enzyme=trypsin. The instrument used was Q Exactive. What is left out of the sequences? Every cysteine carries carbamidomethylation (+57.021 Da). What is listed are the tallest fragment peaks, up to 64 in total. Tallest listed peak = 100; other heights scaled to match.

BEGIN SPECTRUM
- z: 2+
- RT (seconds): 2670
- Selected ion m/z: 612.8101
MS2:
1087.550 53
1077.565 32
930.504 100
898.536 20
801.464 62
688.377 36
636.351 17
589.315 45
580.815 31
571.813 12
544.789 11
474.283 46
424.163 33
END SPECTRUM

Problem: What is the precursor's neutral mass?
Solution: 1223.606 Da. Working: subtract the proton mass 1.00728 from the m/z, then multiply by 2.

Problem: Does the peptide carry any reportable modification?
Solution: Yes, record oxidation on M1.

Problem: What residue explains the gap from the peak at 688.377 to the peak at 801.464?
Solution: Gap of 113.087 observed, consistent with residue mass 113.084 for leucine or isoleucine (L/I).

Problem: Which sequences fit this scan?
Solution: {"M[Oxidation]FELVDWLR": "99%"}

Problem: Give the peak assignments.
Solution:
mz,ion
474.28,y3+
589.32,y4+
688.38,y5+
801.46,y6+
930.50,y7+
1077.57,y8+

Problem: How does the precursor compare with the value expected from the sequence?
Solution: The error is +3.9 ppm relative to the theoretical m/z of 612.8077.